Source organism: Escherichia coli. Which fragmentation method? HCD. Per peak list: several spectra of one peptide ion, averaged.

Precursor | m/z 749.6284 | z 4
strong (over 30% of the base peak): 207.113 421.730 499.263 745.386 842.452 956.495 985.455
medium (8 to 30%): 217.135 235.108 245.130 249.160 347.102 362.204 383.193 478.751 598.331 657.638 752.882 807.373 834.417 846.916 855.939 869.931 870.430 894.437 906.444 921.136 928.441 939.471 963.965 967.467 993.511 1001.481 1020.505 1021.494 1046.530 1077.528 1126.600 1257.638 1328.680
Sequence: AYGC[Carbamidomethyl]ELLVHKNPEGVAMGINPFVHGSAK (secure)
Theoretical neutral mass: 2994.4844 Da | Bonds covered: 13 of 27 | Source protein: Sulfate adenylyltransferase subunit 2 (cysD, P21156)
Explained peaks:
- y4, 362.204
- y5 +H, 499.263
- y6 +V, 598.331
- y8 +PF, 842.452
- y8^2+, 421.730
- y9 +N, 956.495
- y9^2+, 478.751
- y11 +GI, 1126.600
- y12 +M, 1257.638
- y13 +A, 1328.680
- y17^2+, 855.939
- y26^3+, 921.136
- b2 +AY, 235.108
- b7, 807.373
- b8 +V, 906.444
- b15^2+, 834.417
- b16^2+ +A, 869.931
- b18^2+ +MG, 963.965
- b19^2+ +I, 1020.505
- b20^2+ +N, 1077.528
- y9-NH3, 939.471
- a2, 207.113
- internal PF-CO, 217.135
- internal PF, 245.130
- internal GC[Carbamidomethyl]E, 347.102
- internal PEGV, 383.193
- b16^2+ M+1, 870.430